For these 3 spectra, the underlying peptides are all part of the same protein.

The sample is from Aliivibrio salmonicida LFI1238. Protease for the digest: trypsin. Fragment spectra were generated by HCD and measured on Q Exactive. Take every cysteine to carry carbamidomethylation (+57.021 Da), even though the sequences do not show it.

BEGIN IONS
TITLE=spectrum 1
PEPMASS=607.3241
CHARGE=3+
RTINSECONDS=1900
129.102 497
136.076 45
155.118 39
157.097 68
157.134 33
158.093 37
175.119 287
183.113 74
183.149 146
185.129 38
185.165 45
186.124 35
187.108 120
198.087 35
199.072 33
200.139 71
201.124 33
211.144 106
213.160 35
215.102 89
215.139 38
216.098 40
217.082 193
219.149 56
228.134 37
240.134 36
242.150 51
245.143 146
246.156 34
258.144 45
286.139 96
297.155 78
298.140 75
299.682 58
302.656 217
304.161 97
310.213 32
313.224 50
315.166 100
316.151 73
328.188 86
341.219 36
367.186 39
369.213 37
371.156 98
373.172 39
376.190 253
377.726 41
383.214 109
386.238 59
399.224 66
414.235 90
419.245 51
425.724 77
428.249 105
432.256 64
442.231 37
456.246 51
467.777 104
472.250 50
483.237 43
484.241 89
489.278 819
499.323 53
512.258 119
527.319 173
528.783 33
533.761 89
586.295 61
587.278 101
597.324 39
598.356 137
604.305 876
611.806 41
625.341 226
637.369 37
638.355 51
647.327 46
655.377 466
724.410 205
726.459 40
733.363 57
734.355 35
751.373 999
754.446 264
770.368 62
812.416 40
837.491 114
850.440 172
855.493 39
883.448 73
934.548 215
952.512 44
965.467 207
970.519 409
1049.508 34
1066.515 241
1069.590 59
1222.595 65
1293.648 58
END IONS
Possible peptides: {"KADVLAGVTDVFN[Deamidated]GKER": 0.99}
Peak labels: y6 at 751.373, y5 at 604.305, y4 at 489.278, internal-GV-CO at 129.102, b7 at 655.377, b10 at 970.519, y1 at 175.119, b8 at 754.446, y6²⁺ at 376.190, y9 at 1066.515, y5²⁺ at 302.656, y8 at 965.467, internal-TD at 217.082, b5 at 527.319, y7 at 850.440, y4²⁺ at 245.143, b6 at 598.356, internal-DV-CO at 187.108, b9²⁺ at 428.249, y5-NH3 at 587.278, b3 at 315.166, y2 at 304.161, internal-ADV at 286.139, b4 at 414.235, internal-DV at 215.102, y9²⁺ at 533.761, b7²⁺ at 328.188, b3-H2O at 297.155, y7²⁺ at 425.724, b3-NH3 at 298.140, b2-NH3 at 183.113, internal-VTD at 316.151, b2 at 200.139, internal-GV at 157.097, internal-ADVL at 399.224, y11 at 1222.595, y3 at 432.256, y5-H2O at 586.295, b11 at 1069.590, a4 at 386.238, y12 at 1293.648, b6²⁺ at 299.682, y6-H2O at 733.363, a5 at 499.323, internal-LAG at 242.150, b7-NH3 at 638.355, b9-H2O²⁺ at 419.245, y4-NH3 at 472.250, y12²⁺ at 647.327, internal-VL-CO at 185.165, internal-KE at 258.144, b10-H2O at 952.512, y8²⁺ at 483.237, b8²⁺ at 377.726, y11²⁺ at 611.806, y6-H2O²⁺ at 367.186, b9 at 855.493, internal-GVTD at 373.172, internal-LA at 185.129, internal-AGV at 228.134, b7-H2O at 637.369, y1-NH3 at 158.093, b8-NH3²⁺ at 369.213, internal-KE-H2O at 240.134, internal-VLAG at 341.219, internal-GK at 186.124, internal-VL at 213.160, internal-TD-H2O at 199.072, internal-VT at 201.124, internal-LA-CO at 157.134

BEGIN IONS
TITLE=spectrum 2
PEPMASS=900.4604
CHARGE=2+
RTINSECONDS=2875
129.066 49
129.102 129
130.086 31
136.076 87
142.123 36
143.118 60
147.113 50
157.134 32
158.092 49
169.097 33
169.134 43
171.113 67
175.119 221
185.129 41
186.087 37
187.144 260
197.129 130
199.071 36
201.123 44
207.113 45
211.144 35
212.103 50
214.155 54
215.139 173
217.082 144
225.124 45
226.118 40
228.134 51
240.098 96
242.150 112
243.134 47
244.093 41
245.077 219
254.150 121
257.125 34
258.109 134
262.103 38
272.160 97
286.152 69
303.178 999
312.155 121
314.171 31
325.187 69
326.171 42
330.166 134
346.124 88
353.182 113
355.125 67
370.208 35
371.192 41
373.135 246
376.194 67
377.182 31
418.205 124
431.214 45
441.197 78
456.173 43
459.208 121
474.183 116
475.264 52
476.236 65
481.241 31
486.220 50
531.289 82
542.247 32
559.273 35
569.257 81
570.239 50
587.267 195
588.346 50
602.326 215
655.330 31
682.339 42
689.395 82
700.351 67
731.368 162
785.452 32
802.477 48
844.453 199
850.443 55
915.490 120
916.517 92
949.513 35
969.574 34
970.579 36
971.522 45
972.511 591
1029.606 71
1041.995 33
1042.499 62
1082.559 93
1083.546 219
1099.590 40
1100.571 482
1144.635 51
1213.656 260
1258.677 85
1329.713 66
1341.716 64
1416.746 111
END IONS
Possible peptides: {"LTDEQIQGALQ[Deamidated]ALDQR": 0.99}
Peak labels: y2 at 303.178, y9 at 972.511, y10 at 1100.571, y11 at 1213.656, a2 at 187.144, internal-DEQ at 373.135, y1 at 175.119, internal-DE at 245.077, y10-NH3 at 1083.546, y5 at 602.326, y7 at 844.453, b5 at 587.267, b2 at 215.139, y6 at 731.368, internal-TD at 217.082, b3 at 330.166, internal-EQ at 258.109, b2-H2O at 197.129, y3 at 418.205, b4 at 459.208, b3-H2O at 312.155, y8 at 915.490, internal-TDEQ at 474.183, internal-EQI-H2O at 353.182, internal-QI at 242.150, internal-EQ-H2O at 240.098, y10-H2O at 1082.559, internal-TDE at 346.124, y4 at 531.289, b5-H2O at 569.257, b4-H2O at 441.197, y2-NH3 at 286.152, internal-DEQ-H2O at 355.125, b6 at 700.351, y12 at 1341.716, internal-QI-CO at 214.155, b5-NH3 at 570.239, internal-DEQI at 486.220, y1-NH3 at 158.092, internal-GA at 129.066, internal-LQ[Deamidated] at 243.134, a4 at 431.214, b6-H2O at 682.339, internal-EQI at 371.192, internal-AL at 185.129, internal-DQ at 244.093, internal-QG at 186.087, internal-TD-H2O at 199.071, internal-QIQ at 370.208, a5 at 559.273, internal-QGA at 257.125, internal-AL-CO at 157.134, internal-ALQ[Deamidated] at 314.171

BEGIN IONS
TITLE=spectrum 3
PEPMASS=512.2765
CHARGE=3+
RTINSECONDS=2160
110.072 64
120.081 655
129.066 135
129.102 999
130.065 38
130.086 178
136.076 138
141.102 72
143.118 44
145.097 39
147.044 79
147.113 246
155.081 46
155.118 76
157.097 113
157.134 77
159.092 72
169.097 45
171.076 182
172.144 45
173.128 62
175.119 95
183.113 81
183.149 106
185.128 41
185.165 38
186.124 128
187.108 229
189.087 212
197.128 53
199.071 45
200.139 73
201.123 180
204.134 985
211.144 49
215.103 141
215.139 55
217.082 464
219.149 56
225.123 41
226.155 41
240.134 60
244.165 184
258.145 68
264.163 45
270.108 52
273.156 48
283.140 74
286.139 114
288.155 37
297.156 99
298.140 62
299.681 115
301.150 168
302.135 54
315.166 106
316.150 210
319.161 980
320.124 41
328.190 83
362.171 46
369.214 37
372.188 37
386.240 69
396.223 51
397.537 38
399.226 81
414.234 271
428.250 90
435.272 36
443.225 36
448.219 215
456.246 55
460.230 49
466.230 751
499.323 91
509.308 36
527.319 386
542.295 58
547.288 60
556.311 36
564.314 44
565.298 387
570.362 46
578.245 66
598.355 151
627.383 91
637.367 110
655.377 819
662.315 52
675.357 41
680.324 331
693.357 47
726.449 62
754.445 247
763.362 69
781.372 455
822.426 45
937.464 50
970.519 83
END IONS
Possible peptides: {"KADVLAGVTDVFN[Deamidated]GK": 0.99}
Peak labels: y1-H2O at 129.102, y2 at 204.134, y3 at 319.161, b7 at 655.377, y4 at 466.230, imm(F) at 120.081, internal-TD at 217.082, y7 at 781.372, y5 at 565.298, b5 at 527.319, y6 at 680.324, b4 at 414.234, b8 at 754.445, y1 at 147.113, y2-NH3 at 187.108, y4-H2O at 448.219, internal-TD-CO at 189.087, internal-VTD at 316.150, internal-VT at 201.123, y1-NH3 at 130.086, y3-H2O at 301.150, b6 at 598.355, internal-DV at 215.103, internal-AG at 129.066, y2-H2O at 186.124, b6²⁺ at 299.681, internal-ADV at 286.139, internal-GV at 157.097, b7-H2O at 637.367, b3 at 315.166, b3-H2O at 297.156, a5 at 499.323, a7 at 627.383, b9²⁺ at 428.250, b10 at 970.519, b7²⁺ at 328.190, b2-NH3 at 183.113, internal-ADVL at 399.226, internal-LA-CO at 157.134, b2 at 200.139, y7-H2O at 763.362, a4 at 386.240, internal-GVT at 258.145, a8 at 726.449, b3-NH3 at 298.140, internal-VT-CO at 173.128, internal-GVT-H2O at 240.134, y3-NH3 at 302.135, y6-H2O at 662.315, b4-H2O at 396.223, y9 at 937.464, y9-H2O²⁺ at 460.230, a6 at 570.362, internal-DVF at 362.171, internal-TD-H2O at 199.071, a2 at 172.144, b5²⁺ at 264.163, internal-FN[Deamidated]G at 320.124, internal-LA at 185.128, b8-NH3²⁺ at 369.214, b5-H2O at 509.308

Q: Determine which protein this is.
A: Peptidyl-prolyl cis-trans isomerase (fkpA, B6EPR0).

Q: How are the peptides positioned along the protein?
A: KADVLAGVTDVFNGK (84-98), KADVLAGVTDVFNGKER (84-100), LTDEQIQGALQALDQR (101-116).

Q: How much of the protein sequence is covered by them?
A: Residues covered: 33; residues in the protein: 264; coverage: 12%.